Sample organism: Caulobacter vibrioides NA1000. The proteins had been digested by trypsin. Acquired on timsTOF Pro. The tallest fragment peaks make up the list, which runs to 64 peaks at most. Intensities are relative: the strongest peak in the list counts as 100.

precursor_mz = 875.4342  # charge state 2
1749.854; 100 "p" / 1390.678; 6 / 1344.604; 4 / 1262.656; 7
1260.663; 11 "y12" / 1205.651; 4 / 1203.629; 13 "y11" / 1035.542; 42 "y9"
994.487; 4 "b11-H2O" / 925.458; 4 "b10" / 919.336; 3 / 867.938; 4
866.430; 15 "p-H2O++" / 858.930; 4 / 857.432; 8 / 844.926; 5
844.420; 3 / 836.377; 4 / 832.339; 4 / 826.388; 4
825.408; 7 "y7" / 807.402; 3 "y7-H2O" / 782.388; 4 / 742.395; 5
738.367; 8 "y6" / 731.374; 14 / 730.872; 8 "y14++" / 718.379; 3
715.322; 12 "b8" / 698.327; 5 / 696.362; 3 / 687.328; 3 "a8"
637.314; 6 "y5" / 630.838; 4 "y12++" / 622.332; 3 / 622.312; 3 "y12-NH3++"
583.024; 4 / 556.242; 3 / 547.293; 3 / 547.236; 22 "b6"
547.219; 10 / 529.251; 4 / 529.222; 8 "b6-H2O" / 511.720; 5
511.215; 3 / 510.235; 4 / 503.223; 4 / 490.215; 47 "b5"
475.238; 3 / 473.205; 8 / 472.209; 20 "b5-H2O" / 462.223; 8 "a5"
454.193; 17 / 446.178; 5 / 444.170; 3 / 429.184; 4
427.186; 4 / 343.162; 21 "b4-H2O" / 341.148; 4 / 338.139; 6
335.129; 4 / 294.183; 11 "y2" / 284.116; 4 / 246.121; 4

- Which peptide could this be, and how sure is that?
  TSTAEGPAPISTDDIFK
Reliability: secure, 99%

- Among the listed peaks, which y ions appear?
  y2, y5, y6, y7, y9, y11, y12 and y14.

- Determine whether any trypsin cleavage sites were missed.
  No site was missed.

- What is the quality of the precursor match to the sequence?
  Theory gives m/z 875.4307; the error is then +4.0 ppm.

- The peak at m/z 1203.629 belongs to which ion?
  m/z 1203.629 is labelled y11, which refers to the last 11 residues (PAPISTDDIFK), charge 1+.